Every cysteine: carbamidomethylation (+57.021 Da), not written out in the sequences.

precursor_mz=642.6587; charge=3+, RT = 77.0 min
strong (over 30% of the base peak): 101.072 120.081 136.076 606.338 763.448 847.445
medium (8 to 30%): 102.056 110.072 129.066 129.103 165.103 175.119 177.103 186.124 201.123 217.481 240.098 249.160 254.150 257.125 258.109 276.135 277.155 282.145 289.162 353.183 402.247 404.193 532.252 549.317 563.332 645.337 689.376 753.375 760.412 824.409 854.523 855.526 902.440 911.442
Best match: FQQQLEQLSAM(ox)GFLNR, very high, 99%
Formula: C84H132N24O26S
Mass error: +4.0 ppm
Matched intensity: 62%
Source protein: Ubiquilin-1 (UBQLN1, Q9UMX0)
Position in protein: 547-562
Fragment assignments:
| m/z | ion |
|---|---|
| 175.119 | y1 |
| 289.162 | y2 |
| 402.247 | y3 |
| 549.317 | y4 |
| 606.338 | y5 |
| 753.375 | y6 |
| 824.409 | y7 |
| 911.442 | y8 |
| 276.135 | b2 |
| 404.193 | b3 |
| 532.252 | b4 |
| 645.337 | b5 |
| 902.440 | b7 |
| 689.376 | y6-64 |
| 760.412 | y7-64 |
| 847.445 | y8-64 |
| 201.123 | internal-LS |
| 240.098 | internal-EQ-18 |
| 257.125 | internal-QQ |
| 258.109 | internal-EQ |
| 101.072 | imm Q |
| 102.056 | imm E |
| 120.081 | imm F |

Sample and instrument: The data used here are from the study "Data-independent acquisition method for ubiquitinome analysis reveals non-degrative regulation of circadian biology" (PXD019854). Organism: Homo sapiens. Experimental condition: strain: U2OS; material: cells; treatment: MG132 (proteasome inhibitor); dose: 10 µM; time: 4 h; medium: DMEM with 10% fetal bovine serum; extract: diGly (K-ε-GG) antibody enrichment; fraction: pool P1. Protein cleavage by trypsin. The fragmentation method was HCD, and the measurements were made on Q Exactive.